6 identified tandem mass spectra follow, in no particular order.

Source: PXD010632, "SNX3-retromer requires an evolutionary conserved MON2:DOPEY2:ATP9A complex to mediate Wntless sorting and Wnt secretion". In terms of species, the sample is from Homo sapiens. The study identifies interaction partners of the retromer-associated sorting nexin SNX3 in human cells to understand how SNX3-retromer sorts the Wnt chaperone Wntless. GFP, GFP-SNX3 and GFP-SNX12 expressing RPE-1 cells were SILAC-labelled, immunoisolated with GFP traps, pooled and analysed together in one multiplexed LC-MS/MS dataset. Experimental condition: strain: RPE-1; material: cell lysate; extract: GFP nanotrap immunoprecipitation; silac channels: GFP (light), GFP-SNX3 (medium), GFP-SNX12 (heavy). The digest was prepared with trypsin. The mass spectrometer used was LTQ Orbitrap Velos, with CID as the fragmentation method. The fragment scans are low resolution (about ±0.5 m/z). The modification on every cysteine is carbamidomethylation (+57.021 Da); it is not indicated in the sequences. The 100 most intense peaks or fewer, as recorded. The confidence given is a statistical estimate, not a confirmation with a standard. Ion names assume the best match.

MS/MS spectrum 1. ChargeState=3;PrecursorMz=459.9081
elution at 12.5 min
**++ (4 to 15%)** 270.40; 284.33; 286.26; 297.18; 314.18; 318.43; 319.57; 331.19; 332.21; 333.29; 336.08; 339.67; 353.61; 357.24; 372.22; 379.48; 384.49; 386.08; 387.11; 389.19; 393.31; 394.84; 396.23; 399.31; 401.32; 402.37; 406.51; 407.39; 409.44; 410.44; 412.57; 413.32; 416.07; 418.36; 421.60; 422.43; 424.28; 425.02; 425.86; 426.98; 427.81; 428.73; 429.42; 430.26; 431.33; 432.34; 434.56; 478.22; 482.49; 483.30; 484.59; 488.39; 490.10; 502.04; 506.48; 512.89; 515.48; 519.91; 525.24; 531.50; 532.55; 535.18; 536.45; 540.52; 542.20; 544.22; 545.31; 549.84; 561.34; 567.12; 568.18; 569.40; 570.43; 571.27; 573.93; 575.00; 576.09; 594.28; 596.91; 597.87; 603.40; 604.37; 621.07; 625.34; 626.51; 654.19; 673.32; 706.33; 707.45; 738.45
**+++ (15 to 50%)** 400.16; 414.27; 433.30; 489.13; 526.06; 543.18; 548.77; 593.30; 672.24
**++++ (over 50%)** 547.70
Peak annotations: 414.27 is y3, 418.36 is b7²⁺, 543.18 is y4, 544.22 is y4 M+1, 593.30 is b5, 594.28 is b5 M+1, 672.24 is y5, 673.32 is y5 M+1, 706.33 is b6, 707.45 is b6 M+1
Putative peptide: K(+8)AQQELEEQTR(+10)
Reliability: secure, 99%
Molecular formula: C43[13C]12H94N12[15N]6O22; Precursor mass error: +0.7 ppm; Observed mass: 1376.702 Da

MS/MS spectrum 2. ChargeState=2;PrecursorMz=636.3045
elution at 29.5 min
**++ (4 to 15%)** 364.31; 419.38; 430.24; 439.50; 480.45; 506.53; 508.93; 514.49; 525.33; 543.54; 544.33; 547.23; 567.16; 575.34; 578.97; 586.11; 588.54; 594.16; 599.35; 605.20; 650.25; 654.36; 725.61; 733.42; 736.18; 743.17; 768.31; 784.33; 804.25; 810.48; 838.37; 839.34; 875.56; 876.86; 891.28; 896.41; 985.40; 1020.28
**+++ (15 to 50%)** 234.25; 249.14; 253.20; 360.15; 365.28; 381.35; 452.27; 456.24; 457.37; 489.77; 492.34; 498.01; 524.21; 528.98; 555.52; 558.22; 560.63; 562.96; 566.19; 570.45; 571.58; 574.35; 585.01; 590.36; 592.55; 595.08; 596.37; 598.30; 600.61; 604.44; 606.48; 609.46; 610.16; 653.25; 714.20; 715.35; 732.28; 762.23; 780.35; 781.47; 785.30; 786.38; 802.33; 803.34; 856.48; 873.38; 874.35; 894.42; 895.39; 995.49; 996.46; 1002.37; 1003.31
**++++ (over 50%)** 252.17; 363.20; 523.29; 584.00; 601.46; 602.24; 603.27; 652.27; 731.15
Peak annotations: 249.14 is a2, 252.17 is y2, 360.15 is b3-H2O, 381.35 is y3, 452.27 is y4, 492.34 is b4, 523.29 is y5, 524.21 is y5 M+1, 602.24 is b5-H2O, 652.27 is y6, 653.25 is y6 M+1, 780.35 is y7, 802.33 is b7-H2O, 873.38 is b8-H2O, 891.28 is b8, 894.42 is y8, 995.49 is y9, 996.46 is y9 M+1, 1002.37 is b9-H2O
Putative peptide: EFTNQEAAEPK(+8)
Reliability: secure, 99%
Molecular formula: C48[13C]6H82N12[15N]2O21; Precursor mass error: +1.8 ppm; Observed mass: 1270.594 Da

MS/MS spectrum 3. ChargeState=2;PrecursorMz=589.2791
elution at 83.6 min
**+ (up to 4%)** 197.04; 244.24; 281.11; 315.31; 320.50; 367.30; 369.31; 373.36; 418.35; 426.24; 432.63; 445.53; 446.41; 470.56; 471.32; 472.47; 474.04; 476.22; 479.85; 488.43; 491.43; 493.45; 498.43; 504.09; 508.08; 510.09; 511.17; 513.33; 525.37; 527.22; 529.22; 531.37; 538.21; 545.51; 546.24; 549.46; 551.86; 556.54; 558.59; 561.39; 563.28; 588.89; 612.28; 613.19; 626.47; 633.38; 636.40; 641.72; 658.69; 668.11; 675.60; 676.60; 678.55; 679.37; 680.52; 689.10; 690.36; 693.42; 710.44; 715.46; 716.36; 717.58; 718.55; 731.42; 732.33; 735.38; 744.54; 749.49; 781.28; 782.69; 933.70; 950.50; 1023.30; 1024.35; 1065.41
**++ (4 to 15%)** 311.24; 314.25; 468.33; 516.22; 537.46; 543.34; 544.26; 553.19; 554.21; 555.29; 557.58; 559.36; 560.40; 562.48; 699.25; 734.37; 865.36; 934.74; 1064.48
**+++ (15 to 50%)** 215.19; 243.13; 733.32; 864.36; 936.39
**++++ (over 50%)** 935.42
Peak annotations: 215.19 is a2, 243.13 is b2, 311.24 is y3, 314.25 is b3, 426.24 is y4, 716.36 is y6-NH3, 733.32 is y6, 734.37 is y6 M+1, 864.36 is y7, 865.36 is y7 M+1, 935.42 is y8, 936.39 is y8 M+1, 1064.48 is y9, 1065.41 is y9 M+1
Putative peptide: LEAMCFDGVK(+8)
Reliability: secure, 99%
Molecular formula: C44[13C]6H80N10[15N]2O16S2; Precursor mass error: +3.2 ppm; Observed mass: 1176.544 Da

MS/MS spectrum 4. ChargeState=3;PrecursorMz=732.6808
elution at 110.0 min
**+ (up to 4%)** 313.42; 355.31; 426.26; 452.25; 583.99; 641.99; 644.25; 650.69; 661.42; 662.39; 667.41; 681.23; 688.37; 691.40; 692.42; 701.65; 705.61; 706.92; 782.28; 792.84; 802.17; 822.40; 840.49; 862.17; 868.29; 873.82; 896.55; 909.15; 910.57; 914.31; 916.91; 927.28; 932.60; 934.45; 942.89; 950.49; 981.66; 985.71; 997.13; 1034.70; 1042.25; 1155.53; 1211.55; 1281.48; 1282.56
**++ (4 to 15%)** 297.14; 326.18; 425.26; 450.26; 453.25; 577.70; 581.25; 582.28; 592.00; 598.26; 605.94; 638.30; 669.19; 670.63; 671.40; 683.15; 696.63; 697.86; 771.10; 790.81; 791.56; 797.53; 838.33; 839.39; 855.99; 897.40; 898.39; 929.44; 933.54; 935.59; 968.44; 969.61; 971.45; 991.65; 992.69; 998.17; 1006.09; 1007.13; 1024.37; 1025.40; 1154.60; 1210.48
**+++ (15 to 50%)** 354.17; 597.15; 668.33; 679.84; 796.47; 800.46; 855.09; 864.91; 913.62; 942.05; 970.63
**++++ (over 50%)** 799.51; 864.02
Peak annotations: 354.17 is b5-NH3, 355.31 is b5-NH3 M+1, 450.26 is y3, 581.25 is b7-H2O, 597.15 is y4, 598.26 is y4 M+1, 638.30 is b8-H2O, 668.33 is y5, 669.19 is y5 M+1, 771.10 is y12²⁺, 791.56 is b16-H2O²⁺, 796.47 is y6, 797.53 is y6 M+1, 799.51 is y13²⁺, 838.33 is b10-H2O, 839.39 is b10-H2O M+1, 855.09 is y14-H2O²⁺, 864.02 is y14²⁺, 897.40 is y7, 898.39 is y7 M+1, 913.62 is y15²⁺, 933.54 is b18-H2O²⁺ or y16-NH3²⁺, 942.05 is y16²⁺, 950.49 is y8-H2O, 968.44 is y8, 970.63 is y17²⁺, 1006.09 is y18²⁺, 1024.37 is b11-H2O, 1025.40 is b11-H2O M+1, 1154.60 is y9, 1155.53 is y9 M+1
Putative peptide: QGAGGVEGAEWWATQAFHQR(+10)
Reliability: secure, 99%
Molecular formula: C91[13C]6H136N26[15N]4O29; Precursor mass error: +1.5 ppm; Observed mass: 2195.021 Da

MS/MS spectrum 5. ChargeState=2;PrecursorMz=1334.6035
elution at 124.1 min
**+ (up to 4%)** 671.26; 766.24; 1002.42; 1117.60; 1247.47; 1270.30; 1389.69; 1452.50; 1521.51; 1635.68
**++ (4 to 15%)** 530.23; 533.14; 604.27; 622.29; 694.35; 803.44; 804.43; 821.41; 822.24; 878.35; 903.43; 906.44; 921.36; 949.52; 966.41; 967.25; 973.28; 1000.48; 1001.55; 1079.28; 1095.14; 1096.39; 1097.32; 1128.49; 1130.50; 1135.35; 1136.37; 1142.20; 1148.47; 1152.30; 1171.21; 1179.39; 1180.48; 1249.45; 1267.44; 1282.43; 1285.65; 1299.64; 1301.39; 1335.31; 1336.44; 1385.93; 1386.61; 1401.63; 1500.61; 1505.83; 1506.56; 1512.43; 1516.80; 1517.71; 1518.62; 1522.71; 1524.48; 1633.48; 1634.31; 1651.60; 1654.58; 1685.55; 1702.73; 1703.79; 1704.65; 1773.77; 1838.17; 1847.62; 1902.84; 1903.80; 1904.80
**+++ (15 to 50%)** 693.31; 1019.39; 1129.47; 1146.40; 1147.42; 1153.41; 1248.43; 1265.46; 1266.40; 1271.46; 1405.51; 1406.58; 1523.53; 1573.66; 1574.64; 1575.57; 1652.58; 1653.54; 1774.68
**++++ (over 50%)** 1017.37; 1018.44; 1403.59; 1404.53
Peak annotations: 530.23 is y4, 693.31 is y5, 694.35 is y5 M+1, 766.24 is b6, 821.41 is y6, 903.43 is y7-NH3, 966.41 is b8, 967.25 is b8 M+1, 1000.48 is y8-NH3, 1017.37 is y8, 1128.49 is y9-H2O, 1129.47 is y9-NH3, 1130.50 is y9-NH3 M+1, 1135.35 is b10-NH3, 1146.40 is y9, 1152.30 is b10, 1153.41 is y19-H2O²⁺, 1247.47 is b11-H2O, 1248.43 is b11-NH3, 1249.45 is b11-NH3 M+1, 1265.46 is b11, 1386.61 is y11-NH3, 1403.59 is y11, 1516.80 is y12, 1517.71 is y12 M+1, 1573.66 is y13, 1633.48 is b14-H2O, 1634.31 is b14-H2O M+1, 1651.60 is b14, 1702.73 is y14, 1773.77 is y15, 1847.62 is b16, 1902.84 is y16
Putative peptide: SEQEEYEAEGIAWEPVQYFNNK(+8)
Reliability: secure, 99%
Molecular formula: C113[13C]6H166N26[15N]2O42; Precursor mass error: +2.6 ppm; Observed mass: 2667.192 Da

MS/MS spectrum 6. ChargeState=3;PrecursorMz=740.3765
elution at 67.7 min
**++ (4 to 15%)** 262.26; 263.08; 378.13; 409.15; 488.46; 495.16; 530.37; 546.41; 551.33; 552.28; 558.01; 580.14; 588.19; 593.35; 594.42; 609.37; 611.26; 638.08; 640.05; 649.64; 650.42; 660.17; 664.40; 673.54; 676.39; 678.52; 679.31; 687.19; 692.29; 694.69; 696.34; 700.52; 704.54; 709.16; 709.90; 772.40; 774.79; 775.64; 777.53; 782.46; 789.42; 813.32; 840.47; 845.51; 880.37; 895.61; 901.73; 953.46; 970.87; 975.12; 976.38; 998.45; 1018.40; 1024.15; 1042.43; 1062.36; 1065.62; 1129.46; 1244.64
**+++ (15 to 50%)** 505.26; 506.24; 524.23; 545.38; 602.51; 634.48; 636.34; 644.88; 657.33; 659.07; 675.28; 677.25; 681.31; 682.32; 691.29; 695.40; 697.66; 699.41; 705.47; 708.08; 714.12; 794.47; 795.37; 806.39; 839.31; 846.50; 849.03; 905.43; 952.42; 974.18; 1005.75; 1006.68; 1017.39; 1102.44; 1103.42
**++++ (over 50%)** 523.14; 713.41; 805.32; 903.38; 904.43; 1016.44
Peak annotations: 409.15 is b4, 523.14 is b5, 524.23 is b5 M+1, 602.51 is b11²⁺, 677.25 is b7, 813.32 is b8, 845.51 is b16²⁺, 846.50 is y7, 849.03 is y15²⁺, 903.38 is y8, 904.43 is y8 M+1, 976.38 is b9, 1005.75 is y18²⁺, 1016.44 is y9, 1017.39 is y9 M+1, 1129.46 is y10
Putative peptide: HAAENPGK(+8)YNILGTNTIM(ox)DK(+8)
Reliability: secure, 99%
Molecular formula: C82[13C]12H151N23[15N]4O32S; Precursor mass error: +2.4 ppm; Observed mass: 2218.108 Da